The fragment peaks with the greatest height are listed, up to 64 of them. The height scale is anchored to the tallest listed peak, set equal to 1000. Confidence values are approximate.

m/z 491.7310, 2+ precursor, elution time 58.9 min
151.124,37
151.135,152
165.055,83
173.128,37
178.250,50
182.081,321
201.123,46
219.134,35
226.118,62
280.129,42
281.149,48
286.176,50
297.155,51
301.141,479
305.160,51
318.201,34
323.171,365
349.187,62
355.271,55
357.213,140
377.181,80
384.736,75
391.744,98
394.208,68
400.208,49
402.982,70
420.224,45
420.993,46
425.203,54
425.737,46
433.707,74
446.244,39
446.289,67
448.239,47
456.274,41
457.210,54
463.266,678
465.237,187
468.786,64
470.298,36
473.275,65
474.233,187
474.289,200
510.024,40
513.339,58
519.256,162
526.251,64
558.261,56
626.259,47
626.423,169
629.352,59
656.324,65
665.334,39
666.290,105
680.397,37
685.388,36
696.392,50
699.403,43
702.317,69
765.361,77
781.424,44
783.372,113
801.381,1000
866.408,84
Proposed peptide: LPDMTGSVY, probability 0.99
Elemental formula: C43H67N9O15S | Monoisotopic mass: 981.4477 Da | Error: -0.3 ppm | Share of listed intensity explained: 25% | Backbone bonds with an ion: 4 of 8 | Protein's organism: Homo sapiens | Order taken from the database: L1-M4, G6-S7
Peak assignments:
801.381 b8
182.081 y1
783.372 b8-H2O
702.317 b7
526.251 y5
558.261 b5
425.203 y4
457.210 b4
281.149 y2

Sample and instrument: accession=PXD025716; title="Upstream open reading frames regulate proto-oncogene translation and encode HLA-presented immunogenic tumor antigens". Source organism: Homo sapiens. Conditions of this sample: material: CD34-enriched hematopoietic progenitor cells from mobilized blood; clinical group: benign (no hematological malignancy); extract: HLA class I peptides (W6/32 immunoaffinity); method: nano-LC-MS/MS, Orbitrap Fusion Lumos, CID, positive. The peptides were measured without protease digestion. Tandem mass spectra were obtained by CID.